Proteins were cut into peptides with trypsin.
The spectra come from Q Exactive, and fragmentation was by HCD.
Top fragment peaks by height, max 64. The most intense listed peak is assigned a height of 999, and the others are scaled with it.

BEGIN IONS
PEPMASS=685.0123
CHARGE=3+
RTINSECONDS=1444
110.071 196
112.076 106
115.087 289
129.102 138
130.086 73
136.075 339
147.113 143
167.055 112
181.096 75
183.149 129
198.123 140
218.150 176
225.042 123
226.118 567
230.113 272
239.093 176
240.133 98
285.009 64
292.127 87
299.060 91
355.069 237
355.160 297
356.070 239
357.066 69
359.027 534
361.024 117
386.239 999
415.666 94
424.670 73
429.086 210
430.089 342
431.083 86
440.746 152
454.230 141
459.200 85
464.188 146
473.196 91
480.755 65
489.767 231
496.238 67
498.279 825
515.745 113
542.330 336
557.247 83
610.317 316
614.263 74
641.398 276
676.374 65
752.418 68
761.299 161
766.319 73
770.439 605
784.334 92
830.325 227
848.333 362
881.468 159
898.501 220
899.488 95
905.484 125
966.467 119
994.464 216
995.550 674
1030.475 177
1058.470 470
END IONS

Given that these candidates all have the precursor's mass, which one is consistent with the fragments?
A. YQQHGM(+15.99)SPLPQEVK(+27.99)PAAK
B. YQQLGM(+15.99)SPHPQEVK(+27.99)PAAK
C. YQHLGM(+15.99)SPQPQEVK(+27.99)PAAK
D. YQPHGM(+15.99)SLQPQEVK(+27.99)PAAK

A, i.e. YQQHGM(+15.99)SPLPQEVK(+27.99)PAAK. How many b and y ions match? 17 for A, 12 for B, 12 for C and 12 for D.

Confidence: good, 90%
Assignments:
imm H: 110.071
y1-18: 129.102
y1-17: 130.086
imm Y: 136.075
y1: 147.113
internal PQ-28: 198.123
y2: 218.150
internal PQ: 226.118
internal PAA: 240.133
b2: 292.127
internal PQE: 355.160
y4: 386.239
b7-18^2: 415.666
b7^2: 424.670
y8-18^2: 440.746
internal PQEV: 454.230
b8-18^2: 464.188
b8^2: 473.196
y9-17^2: 489.767
y9^2: 498.279
y5: 542.330
b4: 557.247
internal PQEVK(+27.99): 610.317
b5: 614.263
y6: 641.398
b6: 761.299
y7: 770.439
b7-64: 784.334
b7-18: 830.325
b7: 848.333
y8: 898.501
y9: 995.550
a9: 1030.475
b9: 1058.470